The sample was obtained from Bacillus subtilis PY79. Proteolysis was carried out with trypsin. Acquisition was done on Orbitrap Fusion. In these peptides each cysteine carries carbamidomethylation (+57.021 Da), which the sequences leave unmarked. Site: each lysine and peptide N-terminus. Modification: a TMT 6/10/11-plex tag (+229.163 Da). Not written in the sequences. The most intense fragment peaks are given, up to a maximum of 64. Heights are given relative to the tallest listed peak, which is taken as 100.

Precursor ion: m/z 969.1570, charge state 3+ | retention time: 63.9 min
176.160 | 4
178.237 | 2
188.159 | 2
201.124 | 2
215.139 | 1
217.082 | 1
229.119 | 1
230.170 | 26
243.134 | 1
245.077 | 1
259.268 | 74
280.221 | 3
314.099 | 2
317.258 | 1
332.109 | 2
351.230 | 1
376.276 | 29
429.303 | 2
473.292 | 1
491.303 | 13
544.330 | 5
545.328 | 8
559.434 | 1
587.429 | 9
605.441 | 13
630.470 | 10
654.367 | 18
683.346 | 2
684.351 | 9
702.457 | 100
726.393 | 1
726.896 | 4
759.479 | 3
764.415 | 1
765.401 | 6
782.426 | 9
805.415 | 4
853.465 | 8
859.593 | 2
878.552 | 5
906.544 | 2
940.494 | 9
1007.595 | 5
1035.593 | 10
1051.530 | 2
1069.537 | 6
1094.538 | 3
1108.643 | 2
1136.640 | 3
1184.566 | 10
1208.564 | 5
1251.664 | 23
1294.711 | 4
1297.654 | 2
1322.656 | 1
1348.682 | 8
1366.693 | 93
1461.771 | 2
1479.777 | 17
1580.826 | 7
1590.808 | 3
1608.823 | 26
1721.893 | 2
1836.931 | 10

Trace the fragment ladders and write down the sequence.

Converting the precursor at m/z 969.1570 (3+) to neutral mass gives 2904.449 Da.

From a start of water plus a proton (19.018), the y ions read from the C-terminal end:
y1 376.276: +357.258 = K(+229.16)
y2 491.303: +115.027 = D
y3 654.367: +163.064 = Y
y4 782.426: +128.059 = Q
y5 853.465: +71.039 = A
y6 940.494: +87.029 = S
y7 1069.537: +129.043 = E
y8 1184.566: +115.029 = D
y9 1297.654: +113.088 = L/I
Last y -> MH+ (whole peptide): 1607.80 = an unresolved gap

From the N-terminus, the b series, with one proton (1.007) as its origin:
b1 587.429: +586.422 = K(+229.16) with the terminal +229.16
b2 702.457: +115.028 = maybe D
b3 759.479: +57.022 = G
b4 906.544: +147.065 = F
b5 1035.593: +129.049 = E
b6 1136.640: +101.047 = T
b7 1251.664: +115.024 = D
b8 1366.693: +115.029 = D
b9 1479.777: +113.084 = L/I
b10 1608.823: +129.046 = E
b11 1721.893: +113.070 = L/I
b12 1836.931: +115.038 = D

Putting the steps together: K<gap 115.028>GFETDDLELDESAQYDK. This is not a full sequence. L stands for leucine or isoleucine, which have the same mass.

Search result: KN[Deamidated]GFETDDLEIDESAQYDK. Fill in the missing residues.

115.028 = N[Deamidated] (calculated 115.027)
The peptide's calculated mass is 2904.449 Da.

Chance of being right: 99%
Matched peaks:
* 201.12 = int(DL-CO)
* 215.14 = int(LE-CO)
* 217.08 = int(TD)
* 229.12 = int(DL)
* 230.17 = whole tag
* 243.13 = int(LE)
* 245.08 = int(DE)
* 314.10 = int(TDD-H2O)
* 332.11 = int(TDD)
* 376.28 = y1
* 473.29 = y2-H2O
* 491.30 = y2
* 559.43 = a1
* 587.43 = b1
* 654.37 = y3
* 702.46 = b2
* 759.48 = b3
* 764.42 = y4-H2O
* 765.40 = y4-NH3
* 782.43 = y4
* 853.47 = y5
* 878.55 = a4
* 906.54 = b4
* 940.49 = y6
* 1007.60 = a5
* 1035.59 = b5
* 1051.53 = y7-H2O
* 1069.54 = y7
* 1108.64 = a6
* 1136.64 = b6
* 1184.57 = y8
* 1251.66 = b7
* 1297.65 = y9
* 1348.68 = b8-H2O
* 1366.69 = b8
* 1461.77 = b9-H2O
* 1479.78 = b9
* 1580.83 = a10
* 1590.81 = b10-H2O
* 1608.82 = b10
* 1721.89 = b11
* 1836.93 = b12